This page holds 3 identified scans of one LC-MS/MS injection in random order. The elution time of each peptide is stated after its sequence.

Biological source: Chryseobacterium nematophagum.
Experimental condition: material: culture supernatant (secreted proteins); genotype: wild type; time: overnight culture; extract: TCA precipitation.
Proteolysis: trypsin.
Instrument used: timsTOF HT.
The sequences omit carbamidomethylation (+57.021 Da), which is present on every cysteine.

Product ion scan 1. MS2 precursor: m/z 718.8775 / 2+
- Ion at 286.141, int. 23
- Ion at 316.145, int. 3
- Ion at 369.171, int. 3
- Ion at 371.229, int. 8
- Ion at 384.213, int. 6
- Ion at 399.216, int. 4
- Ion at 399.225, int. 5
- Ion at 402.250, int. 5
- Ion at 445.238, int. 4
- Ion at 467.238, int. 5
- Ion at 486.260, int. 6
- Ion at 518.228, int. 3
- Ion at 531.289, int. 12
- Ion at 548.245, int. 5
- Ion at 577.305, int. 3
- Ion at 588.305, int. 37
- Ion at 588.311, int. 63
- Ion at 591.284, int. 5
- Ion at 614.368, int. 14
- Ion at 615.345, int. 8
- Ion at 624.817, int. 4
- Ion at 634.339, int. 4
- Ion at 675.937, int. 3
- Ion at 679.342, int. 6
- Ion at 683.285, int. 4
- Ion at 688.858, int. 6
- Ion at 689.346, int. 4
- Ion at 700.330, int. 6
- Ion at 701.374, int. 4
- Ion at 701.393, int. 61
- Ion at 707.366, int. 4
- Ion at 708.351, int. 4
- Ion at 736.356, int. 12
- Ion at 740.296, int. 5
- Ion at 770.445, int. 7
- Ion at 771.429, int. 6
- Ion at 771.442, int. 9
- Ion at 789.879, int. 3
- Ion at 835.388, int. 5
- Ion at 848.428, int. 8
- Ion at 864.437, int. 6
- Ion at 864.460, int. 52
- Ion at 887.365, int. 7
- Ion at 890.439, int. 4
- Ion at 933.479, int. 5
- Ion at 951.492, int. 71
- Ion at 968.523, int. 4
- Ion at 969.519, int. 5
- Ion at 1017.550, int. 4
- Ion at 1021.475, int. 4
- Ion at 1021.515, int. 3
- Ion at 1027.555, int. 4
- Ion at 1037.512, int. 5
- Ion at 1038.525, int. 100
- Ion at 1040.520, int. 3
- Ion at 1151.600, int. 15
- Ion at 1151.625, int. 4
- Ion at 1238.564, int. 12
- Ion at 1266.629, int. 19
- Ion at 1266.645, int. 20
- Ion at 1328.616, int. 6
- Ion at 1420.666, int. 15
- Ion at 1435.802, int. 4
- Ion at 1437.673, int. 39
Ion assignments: 1038.525 = y9, 951.492 = y8, 588.311 = y5, 701.393 = y6, 864.460 = y7, 286.141 = b3, 1266.629 = y11, 1151.600 = y10, 531.289 = y4, 736.356 = b7, 371.229 = a4, 486.260 = b5, 402.250 = y3, 399.225 = b4, 933.479 = y8-H2O, 467.238 = y8-H2O++, 624.817 = y11-H2O++
What it could be:
  AVN(+0.98)LSSYIGQ(+0.98)NIR [95%]
Eluted at 45.6 min

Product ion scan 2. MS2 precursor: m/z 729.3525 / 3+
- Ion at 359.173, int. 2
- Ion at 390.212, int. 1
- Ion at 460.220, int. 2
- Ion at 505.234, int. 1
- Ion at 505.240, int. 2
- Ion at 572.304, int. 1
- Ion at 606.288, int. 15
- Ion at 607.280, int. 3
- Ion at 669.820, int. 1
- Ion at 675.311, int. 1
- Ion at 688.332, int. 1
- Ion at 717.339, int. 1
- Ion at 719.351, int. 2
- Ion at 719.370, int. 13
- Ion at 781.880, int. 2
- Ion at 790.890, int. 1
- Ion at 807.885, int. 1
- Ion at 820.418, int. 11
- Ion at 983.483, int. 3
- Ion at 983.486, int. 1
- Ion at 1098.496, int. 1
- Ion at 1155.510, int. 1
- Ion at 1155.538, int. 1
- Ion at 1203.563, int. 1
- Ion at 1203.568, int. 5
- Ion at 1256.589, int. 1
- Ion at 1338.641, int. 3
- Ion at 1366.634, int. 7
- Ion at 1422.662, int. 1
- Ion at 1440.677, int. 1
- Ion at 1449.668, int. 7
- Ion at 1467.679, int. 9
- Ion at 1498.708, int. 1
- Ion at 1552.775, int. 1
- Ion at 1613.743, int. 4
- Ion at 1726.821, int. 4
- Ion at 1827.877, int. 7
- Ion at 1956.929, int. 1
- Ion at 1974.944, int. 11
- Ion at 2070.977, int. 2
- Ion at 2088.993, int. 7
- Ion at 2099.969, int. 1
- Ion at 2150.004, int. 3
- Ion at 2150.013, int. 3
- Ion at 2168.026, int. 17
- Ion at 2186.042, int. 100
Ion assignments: 2186.042 = p, 606.288 = y5, 719.370 = y6, 1974.944 = y17, 820.418 = y7, 1467.679 = b13, 1827.877 = y16, 1366.634 = b12, 2088.993 = y18, 1449.668 = b13-H2O, 1726.821 = y15, 1613.743 = y14, 983.483 = y8, 1338.641 = a12, 359.173 = b3, 781.880 = b14-H2O++, 2070.977 = y18-H2O, 460.220 = b4, 675.311 = b12-NH3++, 1155.538 = y10, 505.234 = y4, 1203.563 = b11, 790.890 = b14++, 1256.589 = y11, 1098.496 = y9, 390.212 = y3, 688.332 = b6, 1498.708 = y13, 1956.929 = y17-H2O
What it could be:
  PNFTLDKNTGDYTITDNTR [99%]
Eluted at 41.6 min

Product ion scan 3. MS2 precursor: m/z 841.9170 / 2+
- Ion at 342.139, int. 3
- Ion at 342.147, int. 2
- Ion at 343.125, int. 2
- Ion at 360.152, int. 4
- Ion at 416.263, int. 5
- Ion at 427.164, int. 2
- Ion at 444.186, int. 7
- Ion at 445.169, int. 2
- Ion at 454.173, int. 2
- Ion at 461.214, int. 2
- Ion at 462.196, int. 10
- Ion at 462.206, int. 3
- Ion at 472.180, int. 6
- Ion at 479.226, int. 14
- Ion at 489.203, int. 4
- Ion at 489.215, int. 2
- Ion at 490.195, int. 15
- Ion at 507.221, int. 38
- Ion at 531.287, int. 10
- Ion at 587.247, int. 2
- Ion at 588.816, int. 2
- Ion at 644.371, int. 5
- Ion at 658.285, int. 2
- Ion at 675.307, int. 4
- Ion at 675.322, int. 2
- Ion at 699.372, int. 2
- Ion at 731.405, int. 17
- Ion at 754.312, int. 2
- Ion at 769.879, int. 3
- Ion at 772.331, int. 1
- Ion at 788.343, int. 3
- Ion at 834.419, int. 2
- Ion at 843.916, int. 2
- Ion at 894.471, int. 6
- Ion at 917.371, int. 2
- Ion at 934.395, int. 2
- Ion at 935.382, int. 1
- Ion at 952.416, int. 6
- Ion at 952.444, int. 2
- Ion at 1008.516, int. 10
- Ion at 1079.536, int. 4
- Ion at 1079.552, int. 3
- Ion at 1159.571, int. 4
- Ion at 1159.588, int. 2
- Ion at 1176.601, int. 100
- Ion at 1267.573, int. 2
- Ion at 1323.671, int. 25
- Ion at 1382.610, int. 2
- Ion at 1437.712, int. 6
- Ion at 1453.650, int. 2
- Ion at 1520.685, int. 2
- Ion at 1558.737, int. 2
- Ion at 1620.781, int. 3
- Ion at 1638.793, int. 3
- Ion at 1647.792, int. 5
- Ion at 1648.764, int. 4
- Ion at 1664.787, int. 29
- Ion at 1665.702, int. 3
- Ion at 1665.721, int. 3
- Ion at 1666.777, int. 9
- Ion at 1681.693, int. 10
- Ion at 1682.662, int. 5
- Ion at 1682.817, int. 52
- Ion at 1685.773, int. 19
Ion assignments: 1176.601 = y10, 1682.817 = p, 507.221 = b5, 1323.671 = y11, 731.405 = y6, 490.195 = b5-NH3, 479.226 = a5, 1008.516 = y8, 531.287 = y4, 894.471 = y7, 1437.712 = y12, 952.416 = b9, 416.263 = y3, 644.371 = y5, 360.152 = b4, 675.307 = b7, 1159.571 = y10-NH3, 1079.552 = y9, 342.139 = b4-H2O, 769.879 = y13++, 489.215 = b5-H2O, 343.125 = b4-NH3, 658.285 = b7-NH3, 934.395 = b9-H2O, 587.247 = b6-NH3, 1267.573 = b12, 772.331 = b8-NH3, 935.382 = b9-NH3
What it could be:
  SGTNFPANYSIDIQR [99%]
Eluted at 40.1 min